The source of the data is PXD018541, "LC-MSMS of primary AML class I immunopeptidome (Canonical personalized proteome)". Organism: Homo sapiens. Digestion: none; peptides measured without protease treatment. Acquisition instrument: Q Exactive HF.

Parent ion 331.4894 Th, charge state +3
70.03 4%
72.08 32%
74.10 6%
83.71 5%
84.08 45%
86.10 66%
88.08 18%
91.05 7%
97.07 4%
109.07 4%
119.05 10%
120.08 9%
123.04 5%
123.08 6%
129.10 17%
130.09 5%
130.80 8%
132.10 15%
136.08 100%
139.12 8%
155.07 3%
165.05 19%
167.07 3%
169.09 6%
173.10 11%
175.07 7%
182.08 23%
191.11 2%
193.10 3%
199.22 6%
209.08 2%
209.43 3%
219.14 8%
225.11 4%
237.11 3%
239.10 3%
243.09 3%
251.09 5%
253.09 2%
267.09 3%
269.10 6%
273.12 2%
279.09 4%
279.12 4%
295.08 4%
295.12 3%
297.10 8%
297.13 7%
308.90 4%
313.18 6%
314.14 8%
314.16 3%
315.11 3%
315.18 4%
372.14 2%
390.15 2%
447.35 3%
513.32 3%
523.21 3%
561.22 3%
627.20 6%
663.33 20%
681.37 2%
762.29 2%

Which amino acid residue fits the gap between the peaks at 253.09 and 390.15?
Gap of 137.06 observed, consistent with residue mass 137.06 for histidine (H).

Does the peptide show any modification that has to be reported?
The answer is no.

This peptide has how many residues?
Number of residues: 9.

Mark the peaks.
132.10 (y1 +L) | 253.09 (b2 +DH) | 390.15 (b3 +H) | 561.22 (b5 +GN) | 762.29 (b7 +SN) | 372.14 (b3-H2O) | 72.08 (V immonium) | 86.10 (L/I immonium)

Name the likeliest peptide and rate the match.
DHHGNSNVL 98%

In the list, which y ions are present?
y1.

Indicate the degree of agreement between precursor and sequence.
Theory gives m/z 331.4897; the error is then -0.8 ppm.